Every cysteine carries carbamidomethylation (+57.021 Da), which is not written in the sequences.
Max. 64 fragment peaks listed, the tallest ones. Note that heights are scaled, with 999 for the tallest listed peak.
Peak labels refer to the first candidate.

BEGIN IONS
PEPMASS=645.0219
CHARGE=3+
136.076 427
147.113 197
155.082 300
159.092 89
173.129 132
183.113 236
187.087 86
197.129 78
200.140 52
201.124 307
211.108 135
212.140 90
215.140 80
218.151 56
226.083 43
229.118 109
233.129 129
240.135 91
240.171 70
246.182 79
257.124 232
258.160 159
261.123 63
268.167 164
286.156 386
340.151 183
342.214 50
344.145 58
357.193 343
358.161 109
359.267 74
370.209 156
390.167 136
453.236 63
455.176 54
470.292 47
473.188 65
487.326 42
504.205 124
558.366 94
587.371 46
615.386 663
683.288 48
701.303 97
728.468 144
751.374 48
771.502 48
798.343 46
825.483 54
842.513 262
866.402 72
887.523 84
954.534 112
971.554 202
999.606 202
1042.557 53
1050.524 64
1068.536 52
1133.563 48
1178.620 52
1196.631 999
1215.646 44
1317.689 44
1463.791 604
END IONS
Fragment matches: y1 (147.113); immonium W (159.092); y2-18 (200.140); y2-17 (201.124); y2 (218.151); a2 (258.160); int LPG (268.167); b2 (286.156); int DDL (344.145); b3 (357.193); y11-18 (1178.620); y11 (1196.631); y14 (1463.791)
Candidates, best first:
* VWALPGIPEVRPGDDLAK (prob. 0.90)
PTMs: none | Chemical formula: C89H141N23O25 | Calculated monoisotopic mass: 1932.0469 Da | Precursor error: -1.6 ppm | Intensity explained: 37% | Cleavages seen: 6 of 17 | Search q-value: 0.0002 | From protein: Bifunctional F420 biosynthesis protein FbiB (fbiB1, A0ABY3Z5N7) | Protein positions: 13-30 | Order taken from the database: V1-W2, P5-I7, P8-L16

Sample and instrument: Species sampled: Streptomyces rimosus subsp. rimosus. Sample details: material: cells. Digestion was done with trypsin. Run on Q Exactive HF. Charge deconvolution was applied to those fragments whose charge was readable.